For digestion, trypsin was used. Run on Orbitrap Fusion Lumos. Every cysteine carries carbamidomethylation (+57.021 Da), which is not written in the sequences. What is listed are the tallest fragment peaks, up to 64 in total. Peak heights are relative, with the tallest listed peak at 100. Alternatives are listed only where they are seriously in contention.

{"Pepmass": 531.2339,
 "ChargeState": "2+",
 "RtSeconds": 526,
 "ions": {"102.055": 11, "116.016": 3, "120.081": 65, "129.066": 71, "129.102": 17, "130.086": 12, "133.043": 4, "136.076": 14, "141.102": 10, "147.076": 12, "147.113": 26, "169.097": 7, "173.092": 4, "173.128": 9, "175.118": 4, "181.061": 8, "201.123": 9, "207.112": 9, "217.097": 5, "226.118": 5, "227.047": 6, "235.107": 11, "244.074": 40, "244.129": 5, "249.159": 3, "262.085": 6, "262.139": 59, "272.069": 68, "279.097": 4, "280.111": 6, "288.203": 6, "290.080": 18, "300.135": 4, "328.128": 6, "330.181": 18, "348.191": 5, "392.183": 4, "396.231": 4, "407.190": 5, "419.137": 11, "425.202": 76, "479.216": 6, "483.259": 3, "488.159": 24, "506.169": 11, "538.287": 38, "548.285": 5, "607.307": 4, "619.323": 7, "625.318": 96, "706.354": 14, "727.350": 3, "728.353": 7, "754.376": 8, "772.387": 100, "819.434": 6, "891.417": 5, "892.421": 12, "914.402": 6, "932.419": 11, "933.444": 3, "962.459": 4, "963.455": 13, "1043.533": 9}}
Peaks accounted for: 147.113 [y1] | 262.139 [y2] | 425.202 [y3] | 538.287 [y4] | 625.318 [y5] | 772.387 [y6] | 932.419 [y7] | 290.080 [b2] | 129.102 [y1-H2O] | 130.086 [y1-NH3] | 244.129 [y2-H2O] | 407.190 [y3-H2O] | 607.307 [y5-H2O] | 754.376 [y6-H2O] | 914.402 [y7-H2O] | 272.069 [b2-H2O] | 419.137 [b3-H2O] | 506.169 [b4-H2O] | 102.055 [a1] | 262.085 [a2] | 173.128 [int SL-CO] | 201.123 [int SL] | 207.112 [int FS-CO] | 217.097 [int FS-H2O] | 235.107 [int FS] | 279.097 [int YD] | 330.181 [int FSL-H2O] | 348.191 [int FSL] | 392.183 [int LYD] | 479.216 [int SLYD] | 120.081 [immonium F] | 133.043 [immonium C(cam)] | 136.076 [immonium Y]
Proposed sequence: ECFSLYDK, almost certain
Intensity explained: 70%; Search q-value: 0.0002; Measured neutral mass: 1060.453 Da; Stretches of unproven order: none